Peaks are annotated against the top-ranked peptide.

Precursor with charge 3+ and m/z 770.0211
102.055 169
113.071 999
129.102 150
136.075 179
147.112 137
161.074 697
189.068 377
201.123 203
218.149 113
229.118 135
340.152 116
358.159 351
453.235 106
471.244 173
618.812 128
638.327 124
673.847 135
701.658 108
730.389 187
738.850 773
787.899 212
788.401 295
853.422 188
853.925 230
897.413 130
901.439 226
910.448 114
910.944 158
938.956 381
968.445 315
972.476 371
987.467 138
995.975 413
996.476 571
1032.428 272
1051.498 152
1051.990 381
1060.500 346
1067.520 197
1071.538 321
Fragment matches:
102.055	imm. E
129.102	y1-H2O
147.112	y1
161.074	a2
189.068	b2
638.327	y10++
673.847	y11++
730.389	y12++
787.899	y13++
788.401	y13++ 13C
853.422	y14++
853.925	y14++ 13C
901.439	y15-H2O++
910.448	y15++
910.944	y15++ 13C
938.956	y16++
987.467	y17-NH3++
995.975	y17++
996.476	y17++ 13C
1051.498	y18-H2O++
1051.990	y18-NH3++
1060.500	y18++
First choice: GMENGNMDLASQEKERLEEK [near certain]
Elemental formula: C92H154N28O37S2; Theoretical neutral mass: 2307.0471 Da; Matched intensity: 54%; Backbone bonds with an ion: 10 of 19; Protein's organism: Homo sapiens; Measured neutral mass: 2307.041 Da; Residues whose order the peaks leave open: G1-M2, S11-E19

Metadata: Organism of origin: Homo sapiens. Protein cleavage by trypsin. Fragmentation: HCD.